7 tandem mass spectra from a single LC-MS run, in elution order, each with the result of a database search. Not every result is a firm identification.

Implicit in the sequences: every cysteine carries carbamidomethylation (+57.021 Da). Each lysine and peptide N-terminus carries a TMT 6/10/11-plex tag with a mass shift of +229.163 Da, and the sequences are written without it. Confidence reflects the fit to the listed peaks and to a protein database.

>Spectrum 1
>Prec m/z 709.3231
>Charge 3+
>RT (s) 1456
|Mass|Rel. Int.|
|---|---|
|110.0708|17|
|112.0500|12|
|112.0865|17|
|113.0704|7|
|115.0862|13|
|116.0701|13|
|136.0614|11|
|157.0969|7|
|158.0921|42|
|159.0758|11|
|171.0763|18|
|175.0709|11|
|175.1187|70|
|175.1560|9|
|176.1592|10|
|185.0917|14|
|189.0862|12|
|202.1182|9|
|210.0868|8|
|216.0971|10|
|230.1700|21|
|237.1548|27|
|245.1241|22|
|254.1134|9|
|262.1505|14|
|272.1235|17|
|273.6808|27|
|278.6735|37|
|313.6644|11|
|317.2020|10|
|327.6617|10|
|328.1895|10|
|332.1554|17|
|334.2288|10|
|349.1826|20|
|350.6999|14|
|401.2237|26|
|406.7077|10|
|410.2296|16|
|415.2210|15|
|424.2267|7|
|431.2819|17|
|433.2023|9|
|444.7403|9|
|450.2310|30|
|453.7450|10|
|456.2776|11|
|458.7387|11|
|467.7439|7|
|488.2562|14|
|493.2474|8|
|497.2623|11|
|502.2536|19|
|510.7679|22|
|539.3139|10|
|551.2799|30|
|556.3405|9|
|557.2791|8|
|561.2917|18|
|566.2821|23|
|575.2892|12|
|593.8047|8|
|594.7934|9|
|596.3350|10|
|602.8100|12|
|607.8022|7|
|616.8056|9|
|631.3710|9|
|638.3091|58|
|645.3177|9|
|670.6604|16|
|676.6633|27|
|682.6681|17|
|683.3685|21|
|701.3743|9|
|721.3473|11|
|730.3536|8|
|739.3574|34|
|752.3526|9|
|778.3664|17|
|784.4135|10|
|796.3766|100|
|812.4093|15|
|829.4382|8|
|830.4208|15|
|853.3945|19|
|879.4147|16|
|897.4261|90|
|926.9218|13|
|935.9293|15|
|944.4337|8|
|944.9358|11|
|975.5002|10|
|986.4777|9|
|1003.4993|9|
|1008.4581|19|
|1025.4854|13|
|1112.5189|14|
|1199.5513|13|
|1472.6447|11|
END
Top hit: SRT[+79.9663]GSESSQTGTSTTSSR (0.75) / SRTGS[+79.9663]ESSQTGTSTTSSR (0.20)
The peaks do not settle the modification site.
Source protein: Eukaryotic translation initiation factor 4B (EIF4B, P23588) | Organism: Homo sapiens
Labelled peaks (best match): 112.0865 imm(R-NH3) | 158.0921 y1-NH3 | 159.0758 int(TG) | 171.0763 int(TS-H2O) | 175.0709 int(SS) | 175.1187 y1 | 189.0862 int(TS) | 216.0971 int(SQ) | 230.1700 tag ion | 237.1548 b2^2 | 245.1241 y2-NH3 | 262.1505 y2 | 278.6735 b3-H3PO4^2 | 317.2020 b1 | 327.6617 b3^2 | 332.1554 y3-NH3 | 349.1826 y3 | 350.6999 b5-H3PO4^2 | 415.2210 b6-H3PO4^2 | 433.2023 y4-NH3 | 450.2310 y4 | 456.2776 b2-NH3 | 458.7387 b7-H3PO4^2 | 502.2536 b8-H3PO4^2 | 551.2799 y5 | 556.3405 b3-H3PO4 | 566.2821 b9-H3PO4^2 | 616.8056 b10-H3PO4^2 | 638.3091 y6 | 645.3177 b11-H3PO4^2 | 676.6633 precursor-H3PO4^3 | 721.3473 y7-H2O | 739.3574 y7 | 778.3664 y8-H2O | 796.3766 y8 | 829.4382 b6-H3PO4 | 879.4147 y9-H2O | 897.4261 y9 | 1003.4993 b8-H3PO4 | 1008.4581 y10-NH3 | 1025.4854 y10 | 1112.5189 y11 | 1199.5513 y12 | 1472.6447 y15

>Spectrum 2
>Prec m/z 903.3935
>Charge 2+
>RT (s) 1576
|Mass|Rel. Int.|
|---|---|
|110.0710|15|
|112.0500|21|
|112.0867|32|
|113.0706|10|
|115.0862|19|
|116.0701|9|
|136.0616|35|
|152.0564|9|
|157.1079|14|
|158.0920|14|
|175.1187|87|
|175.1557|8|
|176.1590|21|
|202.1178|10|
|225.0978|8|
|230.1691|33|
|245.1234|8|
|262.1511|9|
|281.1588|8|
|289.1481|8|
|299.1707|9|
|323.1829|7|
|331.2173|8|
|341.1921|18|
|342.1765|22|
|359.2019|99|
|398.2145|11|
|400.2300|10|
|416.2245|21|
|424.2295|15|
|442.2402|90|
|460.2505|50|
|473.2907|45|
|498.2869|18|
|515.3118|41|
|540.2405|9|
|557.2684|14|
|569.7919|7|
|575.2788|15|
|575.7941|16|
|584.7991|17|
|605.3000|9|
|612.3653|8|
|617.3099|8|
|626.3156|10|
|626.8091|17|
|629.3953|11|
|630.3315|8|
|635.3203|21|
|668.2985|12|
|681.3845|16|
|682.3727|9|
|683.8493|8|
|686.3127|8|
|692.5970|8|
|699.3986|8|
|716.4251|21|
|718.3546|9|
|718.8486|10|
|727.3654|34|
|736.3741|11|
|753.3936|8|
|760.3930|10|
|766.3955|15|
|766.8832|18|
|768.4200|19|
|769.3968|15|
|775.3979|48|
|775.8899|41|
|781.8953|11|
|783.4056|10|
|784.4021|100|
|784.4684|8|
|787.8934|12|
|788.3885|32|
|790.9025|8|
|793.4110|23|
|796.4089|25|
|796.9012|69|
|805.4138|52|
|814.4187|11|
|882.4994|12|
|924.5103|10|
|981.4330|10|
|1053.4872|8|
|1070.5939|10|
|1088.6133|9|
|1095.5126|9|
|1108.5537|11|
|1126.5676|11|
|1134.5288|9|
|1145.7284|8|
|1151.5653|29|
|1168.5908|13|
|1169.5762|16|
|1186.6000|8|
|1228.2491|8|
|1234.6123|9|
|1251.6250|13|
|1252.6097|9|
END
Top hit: ERPSS[+79.9663]REDT[+79.9663]PSR (0.95)
Intensity explained: 32% | Backbone bonds with an ion: 6 of 11 | Source protein: Tight junction protein 2 (TJP2, Q9UDY2) | Organism: Homo sapiens
Labelled peaks: 112.0867 imm(R-NH3) | 157.1079 y1-H2O | 158.0920 y1-NH3 | 175.1187 y1 | 230.1691 tag ion | 245.1234 y2-NH3 | 262.1511 y2 | 331.2173 a1 | 341.1921 y3-H2O | 342.1765 y3-NH3 | 359.2019 y3 | 442.2402 y4-H3PO4 | 498.2869 b2-NH3 | 515.3118 b2 | 557.2684 y5-H3PO4 | 584.7991 b8-H3PO4^2 | 612.3653 b3 | 681.3845 b4-H2O | 682.3727 b4-NH3 | 686.3127 y6-H3PO4 | 699.3986 b4 | 768.4200 b5-H3PO4 | 924.5103 b6-H3PO4 | 1168.5908 b8-H3PO4

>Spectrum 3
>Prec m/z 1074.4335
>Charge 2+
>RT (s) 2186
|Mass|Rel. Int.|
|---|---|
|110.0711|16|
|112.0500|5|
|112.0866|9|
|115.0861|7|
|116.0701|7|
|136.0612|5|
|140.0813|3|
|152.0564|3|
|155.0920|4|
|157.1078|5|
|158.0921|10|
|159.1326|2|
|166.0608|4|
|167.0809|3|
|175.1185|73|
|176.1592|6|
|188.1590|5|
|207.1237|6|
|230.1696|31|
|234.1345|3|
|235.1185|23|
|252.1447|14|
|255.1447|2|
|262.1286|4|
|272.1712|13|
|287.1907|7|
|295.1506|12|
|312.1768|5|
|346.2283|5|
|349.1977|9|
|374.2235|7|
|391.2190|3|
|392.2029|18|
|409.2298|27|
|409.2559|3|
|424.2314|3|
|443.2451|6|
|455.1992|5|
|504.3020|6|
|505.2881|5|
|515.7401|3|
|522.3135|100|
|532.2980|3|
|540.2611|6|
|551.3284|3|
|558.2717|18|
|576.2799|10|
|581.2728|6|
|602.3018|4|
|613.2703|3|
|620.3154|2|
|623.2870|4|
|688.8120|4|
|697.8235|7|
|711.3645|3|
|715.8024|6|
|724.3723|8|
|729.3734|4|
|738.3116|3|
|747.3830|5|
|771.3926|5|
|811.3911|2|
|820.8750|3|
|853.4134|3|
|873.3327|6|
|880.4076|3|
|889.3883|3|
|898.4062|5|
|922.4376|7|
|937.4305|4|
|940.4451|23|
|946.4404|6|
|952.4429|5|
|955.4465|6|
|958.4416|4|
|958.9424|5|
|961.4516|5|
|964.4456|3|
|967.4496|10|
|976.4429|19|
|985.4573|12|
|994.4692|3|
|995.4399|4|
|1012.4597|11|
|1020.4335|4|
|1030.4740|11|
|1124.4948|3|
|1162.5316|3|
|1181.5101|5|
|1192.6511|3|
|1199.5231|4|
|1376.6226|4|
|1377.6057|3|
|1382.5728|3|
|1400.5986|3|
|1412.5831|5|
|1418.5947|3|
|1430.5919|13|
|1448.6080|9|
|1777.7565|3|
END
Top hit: GSS[+79.9663]DGRGSDS[+79.9663]ESDLPHR (0.85) / GSS[+79.9663]DGRGS[+79.9663]DSESDLPHR (0.10)
The peaks do not settle the modification site.
Intensity explained: 55% | Backbone bonds with an ion: 8 of 16 | Source protein: LIM and calponin homology domains-containing protein 1 (LIMCH1, Q9UPQ0) | Organism: Homo sapiens
Labelled peaks (best match): 110.0711 imm(H) | 112.0866 imm(R-NH3) | 157.1078 y1-H2O | 158.0921 y1-NH3 | 175.1185 y1 | 207.1237 int(PH-CO) | 230.1696 tag ion | 235.1185 int(PH) | 287.1907 b1 | 295.1506 y2-NH3 | 312.1768 y2 | 346.2283 a2 | 374.2235 b2 | 391.2190 y3-H2O | 392.2029 y3-NH3 | 409.2298 y3 | 443.2451 b3-H3PO4 | 504.3020 y4-H2O | 505.2881 y4-NH3 | 515.7401 b9-H3PO4^2 | 522.3135 y4 | 558.2717 b4-H3PO4 | 620.3154 y5-NH3 | 697.8235 y13-H3PO4^2 | 724.3723 y6 | 771.3926 b6-H3PO4 | 853.4134 y7 | 922.4376 y8-H3PO4 | 1030.4740 b9-H3PO4 | 1124.4948 y10-H3PO4 | 1181.5101 y11-H3PO4

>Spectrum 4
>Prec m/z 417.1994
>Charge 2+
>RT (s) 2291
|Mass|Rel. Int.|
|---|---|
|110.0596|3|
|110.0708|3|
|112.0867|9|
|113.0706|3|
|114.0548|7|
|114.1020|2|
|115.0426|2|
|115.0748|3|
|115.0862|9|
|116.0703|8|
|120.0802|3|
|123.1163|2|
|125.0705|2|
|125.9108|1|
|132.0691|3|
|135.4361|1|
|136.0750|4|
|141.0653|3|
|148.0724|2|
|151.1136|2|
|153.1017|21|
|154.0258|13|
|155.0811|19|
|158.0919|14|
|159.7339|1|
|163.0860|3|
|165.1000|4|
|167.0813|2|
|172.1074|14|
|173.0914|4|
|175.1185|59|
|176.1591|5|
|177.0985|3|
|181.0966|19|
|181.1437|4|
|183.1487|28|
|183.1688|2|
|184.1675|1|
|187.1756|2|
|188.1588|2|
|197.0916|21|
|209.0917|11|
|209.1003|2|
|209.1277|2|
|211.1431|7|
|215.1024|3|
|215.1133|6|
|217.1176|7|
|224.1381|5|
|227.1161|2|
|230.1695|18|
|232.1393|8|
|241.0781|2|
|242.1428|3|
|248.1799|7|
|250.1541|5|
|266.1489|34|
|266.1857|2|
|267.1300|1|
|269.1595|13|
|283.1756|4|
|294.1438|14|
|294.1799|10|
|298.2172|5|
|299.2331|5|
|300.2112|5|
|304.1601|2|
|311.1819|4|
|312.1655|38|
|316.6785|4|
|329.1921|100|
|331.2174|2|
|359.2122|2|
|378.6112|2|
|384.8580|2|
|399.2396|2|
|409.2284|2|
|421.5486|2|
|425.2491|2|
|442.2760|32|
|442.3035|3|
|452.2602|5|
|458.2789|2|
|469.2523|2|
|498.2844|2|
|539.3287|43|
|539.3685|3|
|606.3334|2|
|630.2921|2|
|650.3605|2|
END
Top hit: no confident match

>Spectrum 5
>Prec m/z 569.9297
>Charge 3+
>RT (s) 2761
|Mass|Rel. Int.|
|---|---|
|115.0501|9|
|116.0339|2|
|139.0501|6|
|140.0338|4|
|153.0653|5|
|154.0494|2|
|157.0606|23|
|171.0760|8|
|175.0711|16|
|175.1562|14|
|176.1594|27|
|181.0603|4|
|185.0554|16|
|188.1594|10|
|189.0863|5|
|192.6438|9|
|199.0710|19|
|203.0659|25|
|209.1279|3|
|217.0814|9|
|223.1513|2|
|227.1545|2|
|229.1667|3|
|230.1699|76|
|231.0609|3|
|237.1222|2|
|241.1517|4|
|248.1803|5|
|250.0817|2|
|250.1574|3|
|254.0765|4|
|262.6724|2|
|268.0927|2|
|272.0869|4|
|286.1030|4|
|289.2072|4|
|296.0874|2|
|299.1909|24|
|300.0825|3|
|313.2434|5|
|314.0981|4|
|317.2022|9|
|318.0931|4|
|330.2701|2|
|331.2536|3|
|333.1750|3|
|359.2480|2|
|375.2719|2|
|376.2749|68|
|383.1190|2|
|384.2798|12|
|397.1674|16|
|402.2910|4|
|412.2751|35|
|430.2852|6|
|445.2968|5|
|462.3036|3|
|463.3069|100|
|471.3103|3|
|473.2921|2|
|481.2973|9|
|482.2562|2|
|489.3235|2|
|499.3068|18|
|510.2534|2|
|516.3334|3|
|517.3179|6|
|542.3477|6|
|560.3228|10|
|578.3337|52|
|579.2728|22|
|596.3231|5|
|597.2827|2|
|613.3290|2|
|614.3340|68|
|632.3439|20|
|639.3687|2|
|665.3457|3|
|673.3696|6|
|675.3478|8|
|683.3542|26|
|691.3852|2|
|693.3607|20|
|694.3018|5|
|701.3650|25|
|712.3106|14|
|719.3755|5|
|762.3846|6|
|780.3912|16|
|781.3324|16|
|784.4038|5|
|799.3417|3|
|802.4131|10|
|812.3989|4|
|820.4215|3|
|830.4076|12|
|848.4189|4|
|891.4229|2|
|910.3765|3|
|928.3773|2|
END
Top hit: S[+79.9663]LSDSESDDSK (0.98)
Intensity explained: 65% | Backbone bonds with an ion: 10 of 10 | Source protein: Chromobox protein homolog 3 (CBX3, Q13185) | Organism: Homo sapiens
Labelled peaks: 175.0711 int(SD-CO) | 185.0554 int(SD-H2O) | 189.0863 int(SE-CO) | 199.0710 int(SE-H2O) | 203.0659 int(SD) | 217.0814 int(SE) | 223.1513 y2-H2O^2 | 230.1699 tag ion | 231.0609 int(DD) | 300.0825 int(SDD-H2O) | 318.0931 int(SDD) | 359.2480 y1-NH3 | 376.2749 y1 | 397.1674 b1 | 412.2751 b2-H3PO4 | 445.2968 y2-H2O | 463.3069 y2 | 482.2562 a2 | 499.3068 b3-H3PO4 | 510.2534 b2 | 560.3228 y3-H2O | 578.3337 y3 | 579.2728 b3-H2O | 597.2827 b3 | 614.3340 b4-H3PO4 | 675.3478 y4-H2O | 693.3607 y4 | 694.3018 b4-H2O | 701.3650 b5-H3PO4 | 712.3106 b4 | 762.3846 y5-H2O | 780.3912 y5 | 781.3324 b5-H2O | 799.3417 b5 | 830.4076 b6-H3PO4 | 891.4229 y6-H2O | 910.3765 b6-H2O | 928.3773 b6

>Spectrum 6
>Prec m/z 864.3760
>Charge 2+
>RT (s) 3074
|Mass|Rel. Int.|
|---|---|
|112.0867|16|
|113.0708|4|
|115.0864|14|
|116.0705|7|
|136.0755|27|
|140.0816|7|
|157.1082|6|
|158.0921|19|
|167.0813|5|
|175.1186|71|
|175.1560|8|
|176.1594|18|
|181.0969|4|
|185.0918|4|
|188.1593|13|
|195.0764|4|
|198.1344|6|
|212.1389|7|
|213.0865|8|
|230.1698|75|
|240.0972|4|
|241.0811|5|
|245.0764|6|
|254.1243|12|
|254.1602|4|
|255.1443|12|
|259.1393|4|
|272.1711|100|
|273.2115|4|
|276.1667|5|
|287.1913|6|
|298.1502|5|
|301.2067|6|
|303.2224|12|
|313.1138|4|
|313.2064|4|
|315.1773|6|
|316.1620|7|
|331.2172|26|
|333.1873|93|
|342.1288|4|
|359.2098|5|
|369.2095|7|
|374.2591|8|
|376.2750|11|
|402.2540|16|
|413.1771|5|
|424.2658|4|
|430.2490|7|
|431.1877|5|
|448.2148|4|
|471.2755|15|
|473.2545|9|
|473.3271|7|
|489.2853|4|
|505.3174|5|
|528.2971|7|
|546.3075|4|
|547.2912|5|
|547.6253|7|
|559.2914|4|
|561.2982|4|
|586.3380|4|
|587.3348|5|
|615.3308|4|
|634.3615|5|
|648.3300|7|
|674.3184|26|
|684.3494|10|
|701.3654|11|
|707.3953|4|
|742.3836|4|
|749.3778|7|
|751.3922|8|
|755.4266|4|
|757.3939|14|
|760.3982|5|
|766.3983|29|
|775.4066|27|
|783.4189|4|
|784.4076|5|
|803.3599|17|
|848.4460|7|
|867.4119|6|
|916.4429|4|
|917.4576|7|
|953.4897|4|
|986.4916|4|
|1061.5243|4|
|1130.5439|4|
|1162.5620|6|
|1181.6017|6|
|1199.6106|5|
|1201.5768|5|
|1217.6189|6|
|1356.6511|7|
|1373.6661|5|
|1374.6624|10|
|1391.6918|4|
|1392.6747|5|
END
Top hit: TASGS[+79.9663]S[+79.9663]VTSLDGTR (0.55) / TAS[+79.9663]GSS[+79.9663]VTSLDGTR (0.40)
The peaks do not settle the modification site.
Source protein: Protein NDRG1 (NDRG1, Q92597) | Organism: Homo sapiens
Labelled peaks (best match): 112.0867 imm(R-NH3) | 157.1082 y1-H2O | 158.0921 y1-NH3 | 175.1186 y1 | 230.1698 tag ion | 259.1393 y2-NH3 | 276.1667 y2 | 303.2224 a1 | 315.1773 y3-H2O | 316.1620 y3-NH3 | 331.2172 b1 | 333.1873 y3 | 374.2591 a2 | 402.2540 b2 | 431.1877 y4-NH3 | 448.2148 y4 | 471.2755 b3-H2O | 489.2853 b3 | 528.2971 b4-H2O | 546.3075 b4 | 561.2982 y5 | 615.3308 b5-H3PO4 | 648.3300 y6 | 749.3778 y7 | 848.4460 y8

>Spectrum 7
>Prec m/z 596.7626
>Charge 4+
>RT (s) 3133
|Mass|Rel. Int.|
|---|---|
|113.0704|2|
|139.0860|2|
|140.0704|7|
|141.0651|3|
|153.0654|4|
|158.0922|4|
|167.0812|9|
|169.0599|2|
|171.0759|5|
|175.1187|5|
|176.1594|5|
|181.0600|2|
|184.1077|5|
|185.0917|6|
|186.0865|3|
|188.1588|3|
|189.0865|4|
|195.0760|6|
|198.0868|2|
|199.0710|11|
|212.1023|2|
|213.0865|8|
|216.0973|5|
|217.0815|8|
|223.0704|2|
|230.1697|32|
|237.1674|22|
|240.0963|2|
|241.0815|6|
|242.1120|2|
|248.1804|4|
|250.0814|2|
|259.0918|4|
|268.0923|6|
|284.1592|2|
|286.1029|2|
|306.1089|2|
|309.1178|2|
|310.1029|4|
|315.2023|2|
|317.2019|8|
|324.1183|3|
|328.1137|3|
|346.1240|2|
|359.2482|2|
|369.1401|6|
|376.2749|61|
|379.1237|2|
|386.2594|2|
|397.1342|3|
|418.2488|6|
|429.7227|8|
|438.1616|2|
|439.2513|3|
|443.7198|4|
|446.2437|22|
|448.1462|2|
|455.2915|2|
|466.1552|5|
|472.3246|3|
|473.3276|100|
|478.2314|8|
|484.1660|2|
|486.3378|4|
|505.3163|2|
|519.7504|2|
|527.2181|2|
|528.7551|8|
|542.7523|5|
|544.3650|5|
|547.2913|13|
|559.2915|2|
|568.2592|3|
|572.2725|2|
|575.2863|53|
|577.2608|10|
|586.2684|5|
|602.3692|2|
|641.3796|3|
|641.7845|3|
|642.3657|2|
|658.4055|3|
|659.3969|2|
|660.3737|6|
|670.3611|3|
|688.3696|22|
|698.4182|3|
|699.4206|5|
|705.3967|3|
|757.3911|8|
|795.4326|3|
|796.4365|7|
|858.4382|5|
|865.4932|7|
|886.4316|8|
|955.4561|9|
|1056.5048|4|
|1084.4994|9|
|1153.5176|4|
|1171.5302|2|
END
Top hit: SEEIS[+79.9663]ES[+79.9663]ESEETNAPK (0.75) / SEEIS[+79.9663]ESES[+79.9663]EETNAPK (0.20) / SEEIS[+79.9663]ESESEET[+79.9663]NAPK (0.05)
The peaks do not settle the modification site.
Source protein: Atrophin-1 (ATN1, P54259) | Organism: Homo sapiens
Labelled peaks (best match): 158.0922 int(NA-CO) | 186.0865 int(NA) | 189.0865 int(ES-CO) | 198.0868 int(TN-H2O) | 199.0710 int(ES-H2O) | 216.0973 int(TN) | 217.0815 int(ES) | 230.1697 tag ion | 237.1674 y2^2 | 241.0815 int(EE-H2O) | 259.0918 int(EE) | 317.2019 b1 | 328.1137 int(ESE-H2O) | 346.1240 int(ESE) | 359.2482 y1-NH3 | 376.2749 y1 | 418.2488 a2 | 446.2437 b2 | 473.3276 y2 | 544.3650 y3 | 547.2913 a3 | 575.2863 b3 | 641.3796 y4-NH3 | 658.4055 y4 | 660.3737 a4 | 670.3611 b4-H2O | 688.3696 b4 | 757.3911 b5-H3PO4 | 886.4316 b6-H3PO4

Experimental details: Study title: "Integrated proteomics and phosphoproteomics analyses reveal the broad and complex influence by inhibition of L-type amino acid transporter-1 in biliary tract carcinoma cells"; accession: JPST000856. Sample organism: Homo sapiens. Proteins were proteolysed with trypsin. The measurements were made on Q Exactive.